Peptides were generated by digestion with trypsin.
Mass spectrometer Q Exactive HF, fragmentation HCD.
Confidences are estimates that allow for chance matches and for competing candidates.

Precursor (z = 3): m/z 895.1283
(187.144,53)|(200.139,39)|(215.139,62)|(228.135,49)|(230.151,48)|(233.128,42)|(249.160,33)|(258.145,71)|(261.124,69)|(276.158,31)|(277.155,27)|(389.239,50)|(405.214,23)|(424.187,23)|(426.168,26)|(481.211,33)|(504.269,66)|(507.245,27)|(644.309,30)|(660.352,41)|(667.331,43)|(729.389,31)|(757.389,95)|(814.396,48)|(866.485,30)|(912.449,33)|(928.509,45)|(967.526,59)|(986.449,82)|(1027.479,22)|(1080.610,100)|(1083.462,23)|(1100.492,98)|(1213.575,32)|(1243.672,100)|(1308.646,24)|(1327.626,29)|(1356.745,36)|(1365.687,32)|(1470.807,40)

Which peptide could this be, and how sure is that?
ITYELHPILYLNLNGDFYDLEK (secure, 99%)

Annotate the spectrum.
- 1080.610: b9
- 1243.672: b10
- 1100.492: y9
- 757.389: b6
- 986.449: y8
- 258.145: y2-H2O
- 504.269: y4
- 215.139: b2
- 967.526: b8
- 187.144: a2
- 389.239: y3
- 228.135: internal-LN
- 814.396: y6
- 667.331: y5
- 1470.807: b12
- 200.139: internal-LN-CO
- 249.160: internal-LY-CO
- 1213.575: y10
- 729.389: a6
- 276.158: y2
- 1327.626: y11
- 277.155: internal-LY
- 507.245: b4
- 426.168: internal-DFY
- 1083.462: y9-NH3